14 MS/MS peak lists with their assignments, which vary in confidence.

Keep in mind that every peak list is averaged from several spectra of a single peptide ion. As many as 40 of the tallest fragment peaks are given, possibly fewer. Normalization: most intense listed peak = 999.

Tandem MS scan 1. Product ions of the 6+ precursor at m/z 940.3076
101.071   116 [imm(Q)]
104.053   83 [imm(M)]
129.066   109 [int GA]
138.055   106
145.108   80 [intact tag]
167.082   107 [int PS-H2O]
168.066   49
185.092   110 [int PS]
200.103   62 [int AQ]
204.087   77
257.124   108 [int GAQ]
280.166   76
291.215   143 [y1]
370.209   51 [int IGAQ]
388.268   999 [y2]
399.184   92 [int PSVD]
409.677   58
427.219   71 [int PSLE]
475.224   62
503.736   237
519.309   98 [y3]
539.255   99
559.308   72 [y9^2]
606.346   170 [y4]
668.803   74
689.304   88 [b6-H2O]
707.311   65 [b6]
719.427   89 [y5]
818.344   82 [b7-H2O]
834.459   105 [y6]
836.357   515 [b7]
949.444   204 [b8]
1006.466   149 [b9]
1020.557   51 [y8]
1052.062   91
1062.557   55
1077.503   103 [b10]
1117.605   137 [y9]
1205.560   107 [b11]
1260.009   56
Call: [iTRAQ4plex]-MEGGSTEIGAQMPSLEGGLSTSDMK[iTRAQ4plex]LEGPHLS[Phospho]LK[iTRAQ4plex]GPGVDLPSVDLSMPK[iTRAQ4plex]
Confidence: outside chance
Lower-ranked matches: [iTRAQ4plex]-MEGGSTEIGAQMPSLEGGLS[Phospho]TSDMK[iTRAQ4plex]LEGPHLSLK[iTRAQ4plex]GPGVDLPSVDLSMPK[iTRAQ4plex] (outside chance); [iTRAQ4plex]-MEGGSTEIGAQMPSLEGGLSTS[Phospho]DMK[iTRAQ4plex]LEGPHLSLK[iTRAQ4plex]GPGVDLPSVDLSMPK[iTRAQ4plex] (outside chance); [iTRAQ4plex]-MEGGSTEIGAQMPS[Phospho]LEGGLSTSDMK[iTRAQ4plex]LEGPHLSLK[iTRAQ4plex]GPGVDLPSVDLSMPK[iTRAQ4plex] (outside chance)

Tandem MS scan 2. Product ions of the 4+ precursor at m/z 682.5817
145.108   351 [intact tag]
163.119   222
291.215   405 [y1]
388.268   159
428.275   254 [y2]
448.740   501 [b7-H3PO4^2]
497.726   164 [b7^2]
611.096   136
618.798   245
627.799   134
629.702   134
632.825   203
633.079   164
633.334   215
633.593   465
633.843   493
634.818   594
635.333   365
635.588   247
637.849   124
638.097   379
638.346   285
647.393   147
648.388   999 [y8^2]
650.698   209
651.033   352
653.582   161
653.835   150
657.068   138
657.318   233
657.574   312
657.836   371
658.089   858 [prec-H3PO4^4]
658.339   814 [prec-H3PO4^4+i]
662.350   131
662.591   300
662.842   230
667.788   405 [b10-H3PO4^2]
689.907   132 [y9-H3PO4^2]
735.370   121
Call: [iTRAQ4plex]-QEATPRS[Phospho]PC[Carbamidomethyl]T[Phospho]PK[iTRAQ4plex]EQQLHK[iTRAQ4plex]
Confidence: favoured
Lower-ranked matches: [iTRAQ4plex]-QEAT[Phospho]PRSPC[Carbamidomethyl]T[Phospho]PK[iTRAQ4plex]EQQLHK[iTRAQ4plex] (outside chance)

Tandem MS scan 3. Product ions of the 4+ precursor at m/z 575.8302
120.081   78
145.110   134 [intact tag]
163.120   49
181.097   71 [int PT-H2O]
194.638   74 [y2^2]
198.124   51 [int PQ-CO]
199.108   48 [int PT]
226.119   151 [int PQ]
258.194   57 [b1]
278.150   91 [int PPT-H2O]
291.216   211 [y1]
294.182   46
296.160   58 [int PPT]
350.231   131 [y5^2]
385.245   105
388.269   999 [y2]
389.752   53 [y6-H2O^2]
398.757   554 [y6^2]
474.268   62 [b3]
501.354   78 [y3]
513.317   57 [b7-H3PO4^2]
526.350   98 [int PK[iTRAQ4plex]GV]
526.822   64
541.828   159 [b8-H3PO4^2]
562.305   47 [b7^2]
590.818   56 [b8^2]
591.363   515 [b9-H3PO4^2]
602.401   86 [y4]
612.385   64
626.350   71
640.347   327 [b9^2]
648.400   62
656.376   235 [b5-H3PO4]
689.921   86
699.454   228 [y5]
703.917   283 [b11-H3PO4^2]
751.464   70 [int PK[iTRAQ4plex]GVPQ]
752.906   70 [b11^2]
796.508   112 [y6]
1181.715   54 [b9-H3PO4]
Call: [iTRAQ4plex]-LESLS[Phospho]PK[iTRAQ4plex]GVPQPPTLPK[iTRAQ4plex]
Confidence: secure
Lower-ranked matches: none
Calculated mass: 2299.2918 Da
Matched intensity: 89%

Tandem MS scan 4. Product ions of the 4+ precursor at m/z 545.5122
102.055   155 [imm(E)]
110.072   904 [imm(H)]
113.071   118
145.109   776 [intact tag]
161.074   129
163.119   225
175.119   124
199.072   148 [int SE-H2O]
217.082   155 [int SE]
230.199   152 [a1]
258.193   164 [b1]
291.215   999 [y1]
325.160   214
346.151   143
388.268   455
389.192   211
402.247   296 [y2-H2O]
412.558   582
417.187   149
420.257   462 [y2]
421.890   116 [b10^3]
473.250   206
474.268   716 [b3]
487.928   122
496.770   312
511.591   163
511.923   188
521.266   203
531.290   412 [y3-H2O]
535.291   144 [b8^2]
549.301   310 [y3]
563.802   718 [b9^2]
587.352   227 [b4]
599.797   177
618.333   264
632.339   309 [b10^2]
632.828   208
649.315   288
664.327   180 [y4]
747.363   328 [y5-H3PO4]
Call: [iTRAQ4plex]-ISEIPNRDGHAT[Phospho]DEEK[iTRAQ4plex]
Confidence: secure
Lower-ranked matches: none
Calculated mass: 2178.0198 Da
Matched intensity: 63%

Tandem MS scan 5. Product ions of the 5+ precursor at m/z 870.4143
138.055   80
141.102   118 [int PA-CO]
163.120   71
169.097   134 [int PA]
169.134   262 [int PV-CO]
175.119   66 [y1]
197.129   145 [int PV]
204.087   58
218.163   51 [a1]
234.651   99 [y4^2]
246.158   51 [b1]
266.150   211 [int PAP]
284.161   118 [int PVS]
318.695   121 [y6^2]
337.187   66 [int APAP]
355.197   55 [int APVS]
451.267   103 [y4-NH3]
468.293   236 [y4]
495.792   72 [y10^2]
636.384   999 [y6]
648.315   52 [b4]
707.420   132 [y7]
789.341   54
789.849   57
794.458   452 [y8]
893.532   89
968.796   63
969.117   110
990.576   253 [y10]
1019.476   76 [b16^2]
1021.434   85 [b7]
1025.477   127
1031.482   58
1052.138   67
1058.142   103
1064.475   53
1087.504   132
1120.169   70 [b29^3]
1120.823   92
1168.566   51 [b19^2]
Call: [iTRAQ4plex]-TLC[Carbamidomethyl]EEEDEGHIRPQQAAARPSSAEDTS[Phospho]PAPVSAPAPPVR
Confidence: uncertain
Lower-ranked matches: [iTRAQ4plex]-TLC[Carbamidomethyl]EEEDEGHIRPQQAAARPSS[Phospho]AEDTSPAPVSAPAPPVR (outside chance); [iTRAQ4plex]-TLC[Carbamidomethyl]EEEDEGHIRPQQAAARPS[Phospho]SAEDTSPAPVSAPAPPVR (outside chance); [iTRAQ4plex]-TLC[Carbamidomethyl]EEEDEGHIRPQQAAARPSSAEDT[Phospho]SPAPVSAPAPPVR (outside chance)

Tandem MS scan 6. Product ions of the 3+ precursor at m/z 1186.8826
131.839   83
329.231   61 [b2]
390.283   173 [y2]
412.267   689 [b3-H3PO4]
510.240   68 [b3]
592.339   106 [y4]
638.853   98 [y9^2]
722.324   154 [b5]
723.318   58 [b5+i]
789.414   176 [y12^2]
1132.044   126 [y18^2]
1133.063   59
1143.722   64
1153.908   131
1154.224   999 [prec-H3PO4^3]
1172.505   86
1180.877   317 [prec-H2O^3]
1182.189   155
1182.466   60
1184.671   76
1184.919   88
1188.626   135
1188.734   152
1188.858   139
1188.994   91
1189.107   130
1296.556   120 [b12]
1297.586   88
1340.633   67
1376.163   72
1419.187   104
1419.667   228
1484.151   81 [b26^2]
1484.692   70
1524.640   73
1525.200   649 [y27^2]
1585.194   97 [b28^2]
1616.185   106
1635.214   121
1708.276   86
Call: [iTRAQ4plex]-ALT[Phospho]PDSASSGANPESQEDAETPAK[iTRAQ4plex]EDSDVK[iTRAQ4plex]
Confidence: probable
Lower-ranked matches: none
Calculated mass: 3557.6260 Da
Matched intensity: 62%

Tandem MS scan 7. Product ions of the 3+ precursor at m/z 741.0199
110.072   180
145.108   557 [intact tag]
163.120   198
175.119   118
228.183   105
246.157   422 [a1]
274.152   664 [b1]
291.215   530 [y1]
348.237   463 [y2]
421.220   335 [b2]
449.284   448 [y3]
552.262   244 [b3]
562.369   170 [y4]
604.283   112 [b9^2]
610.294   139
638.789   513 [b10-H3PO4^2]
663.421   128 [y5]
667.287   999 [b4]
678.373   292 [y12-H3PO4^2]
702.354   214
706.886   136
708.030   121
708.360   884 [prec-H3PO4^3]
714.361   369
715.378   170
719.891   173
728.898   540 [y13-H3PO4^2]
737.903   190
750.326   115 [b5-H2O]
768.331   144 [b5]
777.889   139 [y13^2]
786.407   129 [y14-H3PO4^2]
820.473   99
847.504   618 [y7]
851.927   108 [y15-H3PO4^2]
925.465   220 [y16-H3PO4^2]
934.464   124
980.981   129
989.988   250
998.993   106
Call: [iTRAQ4plex]-EFMDTPGERS[Phospho]PSTLTGK[iTRAQ4plex]
Confidence: secure
Lower-ranked matches: none
Calculated mass: 2220.0377 Da
Matched intensity: 76%

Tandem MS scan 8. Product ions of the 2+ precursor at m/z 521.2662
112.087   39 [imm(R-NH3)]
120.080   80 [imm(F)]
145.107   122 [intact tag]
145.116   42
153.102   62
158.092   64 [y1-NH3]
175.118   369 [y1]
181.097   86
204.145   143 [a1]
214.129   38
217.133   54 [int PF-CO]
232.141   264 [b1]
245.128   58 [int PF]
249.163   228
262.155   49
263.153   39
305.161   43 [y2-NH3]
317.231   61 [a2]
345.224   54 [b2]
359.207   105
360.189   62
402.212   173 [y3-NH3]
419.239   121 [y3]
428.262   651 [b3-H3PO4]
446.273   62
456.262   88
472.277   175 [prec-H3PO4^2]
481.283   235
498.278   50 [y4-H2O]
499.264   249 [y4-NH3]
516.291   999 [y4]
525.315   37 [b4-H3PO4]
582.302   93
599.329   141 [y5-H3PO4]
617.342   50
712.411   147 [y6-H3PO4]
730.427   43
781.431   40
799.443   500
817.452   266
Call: [iTRAQ4plex]-SLT[Phospho]PPFR
Confidence: secure
Lower-ranked matches: none
Calculated mass: 1040.5178 Da
Matched intensity: 66%

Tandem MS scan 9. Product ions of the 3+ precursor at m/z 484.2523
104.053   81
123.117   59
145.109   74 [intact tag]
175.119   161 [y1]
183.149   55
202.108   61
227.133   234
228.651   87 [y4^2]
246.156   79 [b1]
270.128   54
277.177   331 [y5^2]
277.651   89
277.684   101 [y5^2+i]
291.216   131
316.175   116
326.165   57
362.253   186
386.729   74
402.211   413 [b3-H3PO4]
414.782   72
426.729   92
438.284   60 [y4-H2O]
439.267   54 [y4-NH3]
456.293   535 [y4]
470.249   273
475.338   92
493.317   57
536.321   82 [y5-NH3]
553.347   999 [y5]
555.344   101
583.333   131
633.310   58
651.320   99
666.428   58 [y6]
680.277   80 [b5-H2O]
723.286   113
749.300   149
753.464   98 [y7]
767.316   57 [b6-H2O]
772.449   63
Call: [iTRAQ4plex]-TSS[Phospho]PTSLPPLAR
Confidence: uncertain
Lower-ranked matches: [iTRAQ4plex]-TS[Phospho]SPTSLPPLAR (outside chance); [iTRAQ4plex]-T[Phospho]SSPTSLPPLAR (outside chance)

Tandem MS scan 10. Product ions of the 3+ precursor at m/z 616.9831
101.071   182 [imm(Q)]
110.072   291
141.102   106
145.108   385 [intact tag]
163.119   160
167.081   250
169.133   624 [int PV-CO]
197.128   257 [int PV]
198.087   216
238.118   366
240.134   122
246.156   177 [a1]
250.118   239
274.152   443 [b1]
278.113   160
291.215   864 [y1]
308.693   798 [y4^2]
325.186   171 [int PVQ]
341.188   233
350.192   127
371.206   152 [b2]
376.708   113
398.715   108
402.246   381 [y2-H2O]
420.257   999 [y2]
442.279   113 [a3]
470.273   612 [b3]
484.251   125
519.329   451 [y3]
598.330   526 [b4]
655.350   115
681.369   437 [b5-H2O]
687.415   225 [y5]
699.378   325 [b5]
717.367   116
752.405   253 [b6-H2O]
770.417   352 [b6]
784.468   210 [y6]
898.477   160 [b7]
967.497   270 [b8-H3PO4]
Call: [iTRAQ4plex]-EPVQTAQS[Phospho]PAPVEK[iTRAQ4plex]
Confidence: secure
Lower-ranked matches: none
Calculated mass: 1847.9274 Da
Matched intensity: 77%

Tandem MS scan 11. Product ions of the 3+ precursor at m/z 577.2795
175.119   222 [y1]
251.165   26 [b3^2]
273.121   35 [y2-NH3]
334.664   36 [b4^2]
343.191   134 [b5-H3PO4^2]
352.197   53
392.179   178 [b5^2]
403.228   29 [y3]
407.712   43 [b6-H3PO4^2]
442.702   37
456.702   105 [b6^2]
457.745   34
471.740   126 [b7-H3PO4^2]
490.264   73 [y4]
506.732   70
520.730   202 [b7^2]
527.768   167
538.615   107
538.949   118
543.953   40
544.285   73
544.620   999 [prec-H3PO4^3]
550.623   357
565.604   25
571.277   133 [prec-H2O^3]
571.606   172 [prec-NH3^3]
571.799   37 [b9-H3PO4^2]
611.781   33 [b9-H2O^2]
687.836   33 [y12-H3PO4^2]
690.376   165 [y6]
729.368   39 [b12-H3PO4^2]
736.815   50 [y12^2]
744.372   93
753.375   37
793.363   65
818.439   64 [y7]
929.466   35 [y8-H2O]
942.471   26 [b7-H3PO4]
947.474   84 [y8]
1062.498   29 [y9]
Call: [iTRAQ4plex]-LSRS[Phospho]DEQLSSLDR
Confidence: favoured
Lower-ranked matches: [iTRAQ4plex]-LS[Phospho]RSDEQLSSLDR (outside chance)

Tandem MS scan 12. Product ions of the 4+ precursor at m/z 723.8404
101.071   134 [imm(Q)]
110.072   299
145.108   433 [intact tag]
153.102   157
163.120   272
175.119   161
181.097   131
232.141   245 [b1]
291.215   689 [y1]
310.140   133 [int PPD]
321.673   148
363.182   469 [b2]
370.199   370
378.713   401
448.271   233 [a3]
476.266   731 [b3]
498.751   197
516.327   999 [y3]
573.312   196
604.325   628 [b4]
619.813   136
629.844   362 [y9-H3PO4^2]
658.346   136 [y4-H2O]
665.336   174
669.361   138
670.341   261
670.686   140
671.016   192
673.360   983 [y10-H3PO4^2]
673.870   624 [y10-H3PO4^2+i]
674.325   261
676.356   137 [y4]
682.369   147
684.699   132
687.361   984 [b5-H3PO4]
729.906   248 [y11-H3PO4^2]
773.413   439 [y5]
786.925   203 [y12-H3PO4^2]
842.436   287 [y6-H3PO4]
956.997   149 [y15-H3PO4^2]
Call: [iTRAQ4plex]-SMLQT[Phospho]PPDQNLSGSK[iTRAQ4plex]S[Phospho]PC[Carbamidomethyl]PQK[iTRAQ4plex]
Confidence: probable
Lower-ranked matches: none
Calculated mass: 2891.3325 Da
Matched intensity: 70%

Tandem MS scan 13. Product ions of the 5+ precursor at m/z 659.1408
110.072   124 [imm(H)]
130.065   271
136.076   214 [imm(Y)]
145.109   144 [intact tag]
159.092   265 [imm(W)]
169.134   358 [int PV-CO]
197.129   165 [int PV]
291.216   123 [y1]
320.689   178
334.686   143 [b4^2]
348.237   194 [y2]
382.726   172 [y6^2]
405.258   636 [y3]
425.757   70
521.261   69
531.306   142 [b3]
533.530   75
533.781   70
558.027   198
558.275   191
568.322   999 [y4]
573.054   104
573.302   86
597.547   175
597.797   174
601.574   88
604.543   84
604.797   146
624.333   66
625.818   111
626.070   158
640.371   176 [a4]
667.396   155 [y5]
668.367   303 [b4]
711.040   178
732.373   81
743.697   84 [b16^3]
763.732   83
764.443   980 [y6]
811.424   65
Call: [iTRAQ4plex]-VTWHPLS[Phospho]AEEGQHK[iTRAQ4plex]LM[Oxidation]WIPVYGGK[iTRAQ4plex]
Confidence: probable
Lower-ranked matches: none
Calculated mass: 3290.6677 Da
Matched intensity: 66%

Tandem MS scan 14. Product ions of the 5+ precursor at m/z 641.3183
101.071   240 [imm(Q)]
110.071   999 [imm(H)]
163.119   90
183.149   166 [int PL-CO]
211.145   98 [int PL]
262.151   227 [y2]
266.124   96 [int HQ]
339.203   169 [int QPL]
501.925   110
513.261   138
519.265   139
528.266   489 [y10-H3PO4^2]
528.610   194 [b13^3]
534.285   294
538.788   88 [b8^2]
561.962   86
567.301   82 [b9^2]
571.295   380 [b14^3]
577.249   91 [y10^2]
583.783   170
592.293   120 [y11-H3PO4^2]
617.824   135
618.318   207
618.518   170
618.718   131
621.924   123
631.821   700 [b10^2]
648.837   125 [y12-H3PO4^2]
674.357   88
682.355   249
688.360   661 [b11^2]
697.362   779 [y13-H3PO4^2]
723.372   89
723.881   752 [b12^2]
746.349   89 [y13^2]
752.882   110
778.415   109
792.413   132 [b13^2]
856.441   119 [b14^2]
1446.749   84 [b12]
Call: [iTRAQ4plex]-QGHREPVQGEIAHQPLQPTGPSS[Phospho]RESR
Confidence: outside chance
Lower-ranked matches: [iTRAQ4plex]-QGHREPVQGEIAHQPLQPTGPS[Phospho]SRESR (outside chance); [iTRAQ4plex]-QGHREPVQGEIAHQPLQPT[Phospho]GPSSRESR (outside chance); [iTRAQ4plex]-QGHREPVQGEIAHQPLQPTGPSSRES[Phospho]R (outside chance)

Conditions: The sample comes from Mus musculus. Peptides were fragmented with HCD.